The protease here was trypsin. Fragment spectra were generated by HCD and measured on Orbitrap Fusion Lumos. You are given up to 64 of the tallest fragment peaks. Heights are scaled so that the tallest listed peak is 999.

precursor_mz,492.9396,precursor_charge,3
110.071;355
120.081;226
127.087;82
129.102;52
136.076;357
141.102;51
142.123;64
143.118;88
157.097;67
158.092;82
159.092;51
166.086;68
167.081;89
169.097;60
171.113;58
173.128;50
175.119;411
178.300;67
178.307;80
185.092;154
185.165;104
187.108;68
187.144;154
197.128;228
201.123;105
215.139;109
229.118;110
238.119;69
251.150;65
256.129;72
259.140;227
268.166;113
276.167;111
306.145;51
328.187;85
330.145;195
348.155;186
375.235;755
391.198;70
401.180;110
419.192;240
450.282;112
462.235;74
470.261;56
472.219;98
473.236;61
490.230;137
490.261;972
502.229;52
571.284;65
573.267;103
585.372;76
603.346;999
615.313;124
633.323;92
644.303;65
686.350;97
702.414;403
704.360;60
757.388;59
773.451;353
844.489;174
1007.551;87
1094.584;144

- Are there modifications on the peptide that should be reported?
  No, there is none to report.

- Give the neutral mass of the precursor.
  1475.797 Da. Working: subtract the proton mass 1.00728 from the m/z, then multiply by 3.

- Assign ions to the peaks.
  175.119 = y1 +R | 276.167 = y2 +T | 375.235 = y3 +V | 490.261 = y4 +D | 603.346 = y5 +I | 702.414 = y6 +V | 773.451 = y7 +A | 844.489 = y8 +A | 1007.551 = y9 +Y | 1094.584 = y10 +S | 215.139 = b2 +LT | 470.261 = b5 +APS | 633.323 = b6 +Y | 704.360 = b7 +A | 158.092 = y1-NH3 | 259.140 = y2-NH3 | 473.236 = y4-NH3 | 197.128 = b2-H2O | 268.166 = b3-H2O | 615.313 = b6-H2O | 686.350 = b7-H2O | 757.388 = b8-H2O | 187.144 = a2 | 141.102 = internal AP-CO | 143.118 = internal AV-CO | 157.097 = internal PS-CO | 167.081 = internal PS-H2O | 169.097 = internal AP | 171.113 = internal AV | 173.128 = internal VT-CO | 185.092 = internal PS | 201.123 = internal VT | 229.118 = internal ID | 238.119 = internal APS-H2O | 256.129 = internal APS | 306.145 = internal YAA | 328.187 = internal VID | 330.145 = internal PSY-H2O | 348.155 = internal PSY | 419.192 = internal APSY | 490.230 = internal PSYAA | 136.076 = imm Y

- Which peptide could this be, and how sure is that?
  1) LTAPSYAAVIDVTR	0.99

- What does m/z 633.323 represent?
  The peak at m/z 633.323 comes from b6, that is, the first 6 residues (LTAPSY), charge 1+.

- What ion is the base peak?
  The signal at m/z 603.346 corresponds to y5, namely the last 5 residues (IDVTR), charge 1+.

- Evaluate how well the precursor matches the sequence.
  The calculated m/z comes out at 492.9401, for an error of -1.0 ppm.